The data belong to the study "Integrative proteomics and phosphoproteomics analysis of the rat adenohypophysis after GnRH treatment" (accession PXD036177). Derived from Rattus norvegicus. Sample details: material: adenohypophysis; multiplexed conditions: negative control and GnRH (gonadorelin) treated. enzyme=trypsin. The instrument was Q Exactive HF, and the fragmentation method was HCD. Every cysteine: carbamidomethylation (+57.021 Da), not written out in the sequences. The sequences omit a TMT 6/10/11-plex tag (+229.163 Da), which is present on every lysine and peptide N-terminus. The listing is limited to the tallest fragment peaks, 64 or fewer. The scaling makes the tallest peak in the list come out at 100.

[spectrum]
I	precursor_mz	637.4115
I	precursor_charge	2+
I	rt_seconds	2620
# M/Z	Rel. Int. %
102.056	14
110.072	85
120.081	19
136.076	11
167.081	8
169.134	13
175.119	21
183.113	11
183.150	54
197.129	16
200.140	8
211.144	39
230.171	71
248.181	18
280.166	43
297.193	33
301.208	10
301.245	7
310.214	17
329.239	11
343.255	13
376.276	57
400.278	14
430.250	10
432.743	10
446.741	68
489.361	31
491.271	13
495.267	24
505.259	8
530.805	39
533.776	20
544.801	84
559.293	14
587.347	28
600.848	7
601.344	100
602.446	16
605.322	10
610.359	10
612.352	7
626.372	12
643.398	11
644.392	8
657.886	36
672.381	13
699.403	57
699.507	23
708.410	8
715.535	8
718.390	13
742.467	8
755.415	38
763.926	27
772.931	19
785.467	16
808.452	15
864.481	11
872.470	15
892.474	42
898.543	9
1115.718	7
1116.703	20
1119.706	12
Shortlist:
  AEELLLK: 0.70
  AEELILK: 0.15
The sequence fits with Ile and with Leu.
Neutral mass: 1272.808 Da
Annotation, assuming the first: 102.056 imm(E), 230.171 whole tag, 301.208 b1, 376.276 y1, 430.250 b2, 489.361 y2, 559.293 b3, 602.446 y3, 672.381 b4, 715.535 y4, 785.467 b5, 898.543 b6